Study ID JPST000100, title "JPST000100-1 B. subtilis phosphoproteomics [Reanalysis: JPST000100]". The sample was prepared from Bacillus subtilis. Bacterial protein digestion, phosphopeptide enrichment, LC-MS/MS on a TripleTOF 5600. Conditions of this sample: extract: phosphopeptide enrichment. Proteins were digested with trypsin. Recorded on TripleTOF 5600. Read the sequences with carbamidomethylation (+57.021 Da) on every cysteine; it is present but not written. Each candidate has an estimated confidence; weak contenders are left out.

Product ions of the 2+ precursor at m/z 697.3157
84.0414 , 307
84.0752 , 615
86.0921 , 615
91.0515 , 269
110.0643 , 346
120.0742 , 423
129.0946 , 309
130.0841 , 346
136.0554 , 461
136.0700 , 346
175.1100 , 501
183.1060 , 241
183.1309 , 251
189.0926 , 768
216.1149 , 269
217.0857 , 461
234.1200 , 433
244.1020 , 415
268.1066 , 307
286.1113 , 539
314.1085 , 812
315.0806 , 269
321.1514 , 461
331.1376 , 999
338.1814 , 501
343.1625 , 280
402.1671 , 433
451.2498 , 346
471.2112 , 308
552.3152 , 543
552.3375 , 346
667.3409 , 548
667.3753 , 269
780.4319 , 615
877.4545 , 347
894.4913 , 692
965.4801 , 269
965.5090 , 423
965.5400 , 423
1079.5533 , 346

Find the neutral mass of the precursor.
Neutral mass: 1392.617 Da; formula: (m/z − 1.00728) × 2.

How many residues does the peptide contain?
11 amino acid residues.

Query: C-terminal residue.
Residue: arginine (R).

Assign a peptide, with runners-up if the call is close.
1) S[+79.9663]FNANLDTLYR (prob. 99%)

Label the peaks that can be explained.
b3-H3PO4 331.1376
y6 780.4319
y5 667.3409
y4 552.3152
y2 338.1814
y2-NH3 321.1514
y8 965.5090
y7-NH3 877.4545
y9 1079.5533
int. NLD 343.1625

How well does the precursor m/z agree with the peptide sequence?
Since the calculated m/z is 697.3110, the error works out to +6.7 ppm.

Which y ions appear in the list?
y2, y4, y5, y6, y8 and y9.

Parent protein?
Zinc-dependent sulfurtransferase SufU (sufU, O32163), residues 2 to 12.

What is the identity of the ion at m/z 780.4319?
The annotation at m/z 780.4319 is y6, which stands for the last 6 residues (LDTLYR), charge 1+.